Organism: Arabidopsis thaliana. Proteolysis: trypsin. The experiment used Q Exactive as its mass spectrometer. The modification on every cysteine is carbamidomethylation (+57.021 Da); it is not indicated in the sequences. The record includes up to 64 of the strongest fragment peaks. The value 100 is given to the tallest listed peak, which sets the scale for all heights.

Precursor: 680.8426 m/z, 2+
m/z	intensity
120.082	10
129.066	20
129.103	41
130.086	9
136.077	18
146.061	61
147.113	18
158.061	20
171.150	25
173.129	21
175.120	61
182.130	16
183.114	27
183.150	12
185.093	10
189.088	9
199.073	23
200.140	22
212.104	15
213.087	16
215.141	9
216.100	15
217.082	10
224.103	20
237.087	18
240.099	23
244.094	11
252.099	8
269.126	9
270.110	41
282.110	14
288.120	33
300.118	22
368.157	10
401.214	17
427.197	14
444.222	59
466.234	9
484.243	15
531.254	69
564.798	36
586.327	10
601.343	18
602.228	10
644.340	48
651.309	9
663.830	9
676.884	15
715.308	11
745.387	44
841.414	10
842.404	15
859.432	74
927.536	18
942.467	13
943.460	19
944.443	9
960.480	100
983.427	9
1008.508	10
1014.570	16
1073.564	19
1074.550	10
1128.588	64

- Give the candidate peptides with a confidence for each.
  ESALTNTLSPGDR, secure, 99%

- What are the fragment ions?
  175.120 y1, 185.093 internal SP, 189.088 a2, 199.073 b2-H2O, 215.141 internal LT, 216.100 internal TN, 217.082 b2, 270.110 b3-H2O, 288.120 b3, 427.197 y4-NH3, 444.222 y4, 484.243 b5-H2O, 531.254 y5, 644.340 y6, 745.387 y7, 841.414 y8-H2O, 842.404 y8-NH3, 859.432 y8, 942.467 y9-H2O, 943.460 y9-NH3, 960.480 y9, 1073.564 y10

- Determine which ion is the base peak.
  The signal at m/z 960.480 corresponds to y9, namely the last 9 residues (TNTLSPGDR), charge 1+.

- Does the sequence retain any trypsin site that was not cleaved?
  Count: 0.

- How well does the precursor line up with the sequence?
  The calculated value is m/z 680.8388, and the resulting error is +5.6 ppm.